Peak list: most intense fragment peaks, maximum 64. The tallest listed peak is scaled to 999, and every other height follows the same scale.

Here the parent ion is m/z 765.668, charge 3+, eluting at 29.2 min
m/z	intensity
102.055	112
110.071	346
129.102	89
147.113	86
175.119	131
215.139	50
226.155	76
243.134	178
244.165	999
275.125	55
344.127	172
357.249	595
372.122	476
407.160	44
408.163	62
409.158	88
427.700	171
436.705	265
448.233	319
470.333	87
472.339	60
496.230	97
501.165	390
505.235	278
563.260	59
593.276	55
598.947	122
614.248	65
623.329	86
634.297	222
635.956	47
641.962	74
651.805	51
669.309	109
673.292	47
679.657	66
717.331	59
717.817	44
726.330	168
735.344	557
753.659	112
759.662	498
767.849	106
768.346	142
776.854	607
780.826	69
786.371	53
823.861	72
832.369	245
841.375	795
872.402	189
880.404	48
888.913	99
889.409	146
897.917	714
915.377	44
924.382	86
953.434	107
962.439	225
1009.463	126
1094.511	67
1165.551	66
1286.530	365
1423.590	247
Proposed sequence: C(pyrocam)DLELETNGRDHHTADLC(cam)R
Confidence: 0.70
Also possible: other (0.30)
Ions assigned:
* 102.055 = imm. E
* 110.071 = imm. H
* 175.119 = y1
* 215.139 = LE-28 internal
* 243.134 = LE internal
* 275.125 = HH internal
* 344.127 = a3
* 372.122 = b3
* 427.700 = y7-18^2+
* 436.705 = y7^2+
* 448.233 = y3
* 496.230 = y8-18^2+
* 501.165 = b4
* 505.235 = y8^2+
* 563.260 = y4
* 614.248 = b5
* 634.297 = y5
* 641.962 = y16^3+
* 669.309 = y11^2+
* 679.657 = y17^3+
* 717.331 = y6-18
* 717.817 = y12-17^2+
* 726.330 = y12^2+
* 735.344 = y6
* 759.662 = p-18^3+
* 767.849 = y13-18^2+
* 768.346 = y13-17^2+
* 776.854 = y13^2+
* 780.826 = b13^2+
* 832.369 = y14-18^2+
* 841.375 = y14^2+
* 872.402 = y7
* 888.913 = y15-18^2+
* 889.409 = y15-17^2+
* 897.917 = y15^2+
* 915.377 = b16-18^2+
* 924.382 = b16^2+
* 953.434 = y16-18^2+
* 962.439 = y16^2+
* 1009.463 = y8
* 1286.530 = b11
* 1423.590 = b12

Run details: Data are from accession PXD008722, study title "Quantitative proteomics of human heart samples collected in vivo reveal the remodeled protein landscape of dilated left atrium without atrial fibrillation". Species of origin: Homo sapiens. Recorded for this sample: material: right atrium biopsy; clinical group: mitral valve regurgitation; fraction: 7. The protease used was trypsin. Acquisition: HCD on Q Exactive.